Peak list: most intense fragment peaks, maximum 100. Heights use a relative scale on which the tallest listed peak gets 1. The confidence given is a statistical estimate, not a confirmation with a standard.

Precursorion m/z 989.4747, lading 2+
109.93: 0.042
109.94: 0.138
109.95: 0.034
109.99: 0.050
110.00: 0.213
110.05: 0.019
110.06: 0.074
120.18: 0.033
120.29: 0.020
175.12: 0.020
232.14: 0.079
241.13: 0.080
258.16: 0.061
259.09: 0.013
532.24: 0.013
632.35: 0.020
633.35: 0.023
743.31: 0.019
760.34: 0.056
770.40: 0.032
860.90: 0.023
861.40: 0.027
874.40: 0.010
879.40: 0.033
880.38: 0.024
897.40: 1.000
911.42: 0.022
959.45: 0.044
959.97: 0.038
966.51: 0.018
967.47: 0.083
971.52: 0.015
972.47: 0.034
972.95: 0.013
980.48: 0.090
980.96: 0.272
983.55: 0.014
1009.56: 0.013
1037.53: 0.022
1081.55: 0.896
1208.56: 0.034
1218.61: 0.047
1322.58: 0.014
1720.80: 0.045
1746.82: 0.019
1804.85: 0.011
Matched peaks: 175.12 -> y1+ | 232.14 -> y2+ | 532.24 -> y6+ | 760.34 -> y8+ | 897.40 -> y9+ | 1208.56 -> y12+ | 1322.58 -> y13+ | 1720.80 -> y17+ | 860.90 -> y17++ | 258.16 -> b2+ | 770.40 -> b7+ | 966.51 -> b9+ | 1081.55 -> b10+ | 1218.61 -> b11+ | 1746.82 -> b17+ | 743.31 -> y8-NH3+ | 879.40 -> y9-H2O+ | 880.38 -> y9-NH3+ | 241.13 -> b2-NH3+ | 980.48 -> p-H2O++ | 980.96 -> p-NH3++ | 861.40 -> y17++ isotope
Proposed peptide: TRPVAMNPVDHPMGGGEGR (near certain, 99%)
Calculated mass: 1976.9309 Da; Precursor error: +2.0 ppm; Share of listed intensity explained: 74%; Backbone bonds with an ion: 9 of 18; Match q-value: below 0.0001; From protein: Large ribosomal subunit protein uL2 (rplB, F0REZ5); Protein's organism: Cellulophaga lytica

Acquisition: The study's record names Cellulophaga lytica and Pseudosulfitobacter pseudonitzschiae. Experimental condition: material: cells from agar colonies; medium: RMAR agar (1.2% agar). The proteins were cleaved with trypsin. Fragment spectra were generated by HCD and measured on Orbitrap Exploris 480.